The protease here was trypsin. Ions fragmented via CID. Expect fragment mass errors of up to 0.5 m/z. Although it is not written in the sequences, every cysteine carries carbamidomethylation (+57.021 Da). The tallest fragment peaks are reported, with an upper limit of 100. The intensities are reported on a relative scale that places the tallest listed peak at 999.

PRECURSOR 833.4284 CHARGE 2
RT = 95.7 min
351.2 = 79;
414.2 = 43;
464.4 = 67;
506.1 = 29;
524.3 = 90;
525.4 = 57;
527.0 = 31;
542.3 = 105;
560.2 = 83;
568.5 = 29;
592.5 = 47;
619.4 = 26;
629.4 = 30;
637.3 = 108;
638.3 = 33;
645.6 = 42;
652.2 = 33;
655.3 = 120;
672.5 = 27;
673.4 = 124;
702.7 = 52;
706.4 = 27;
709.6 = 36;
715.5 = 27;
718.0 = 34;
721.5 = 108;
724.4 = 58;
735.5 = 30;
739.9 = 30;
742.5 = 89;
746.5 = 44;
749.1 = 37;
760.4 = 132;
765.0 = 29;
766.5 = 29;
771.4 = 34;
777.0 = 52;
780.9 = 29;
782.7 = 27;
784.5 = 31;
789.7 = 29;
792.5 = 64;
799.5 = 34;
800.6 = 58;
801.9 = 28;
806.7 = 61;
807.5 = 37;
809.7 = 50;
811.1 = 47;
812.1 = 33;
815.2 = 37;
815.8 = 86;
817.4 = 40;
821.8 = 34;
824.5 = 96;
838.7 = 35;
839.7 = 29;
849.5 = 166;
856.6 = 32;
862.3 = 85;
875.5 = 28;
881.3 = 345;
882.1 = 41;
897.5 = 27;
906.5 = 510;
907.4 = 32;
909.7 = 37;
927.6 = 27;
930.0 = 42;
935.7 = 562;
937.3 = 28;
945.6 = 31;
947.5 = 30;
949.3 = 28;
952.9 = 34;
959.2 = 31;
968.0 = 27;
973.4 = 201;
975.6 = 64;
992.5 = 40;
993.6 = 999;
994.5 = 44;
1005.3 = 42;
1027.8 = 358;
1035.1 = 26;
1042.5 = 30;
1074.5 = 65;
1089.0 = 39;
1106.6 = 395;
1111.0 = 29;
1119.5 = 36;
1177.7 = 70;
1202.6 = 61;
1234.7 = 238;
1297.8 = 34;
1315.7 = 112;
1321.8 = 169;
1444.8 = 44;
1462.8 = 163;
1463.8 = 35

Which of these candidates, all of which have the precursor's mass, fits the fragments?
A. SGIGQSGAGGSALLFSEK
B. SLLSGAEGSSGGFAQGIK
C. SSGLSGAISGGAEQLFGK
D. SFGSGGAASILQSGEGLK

Best fit: C

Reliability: very high, 99%
Interpreted peaks: {"351.2": "y3 +FGK", "464.4": "y4 +L", "592.5": "y5 +Q", "721.5": "y6 +E", "792.5": "y7 +A", "849.5": "y8 +G", "906.5": "y9 +G", "993.6": "y10 +S", "1106.6": "y11 +I", "1177.7": "y12 +A", "1234.7": "y13 +G", "1321.8": "y14 +S", "560.2": "b7", "673.4": "b8 +I", "760.4": "b9 +S", "817.4": "b10 +G", "945.6": "b12 +GA", "1074.5": "b13 +E", "1202.6": "b14 +Q", "1315.7": "b15 +L", "1462.8": "b16 +F", "975.6": "y10-H2O", "414.2": "b5-H2O", "542.3": "b7-H2O", "655.3": "b8-H2O", "742.5": "b9-H2O", "799.5": "b10-H2O", "927.6": "b12-H2O", "1297.8": "b15-H2O", "1444.8": "b16-H2O", "824.5": "parent-H2O++", "907.4": "y9 isotope", "994.5": "y10 isotope", "1463.8": "b16 isotope"}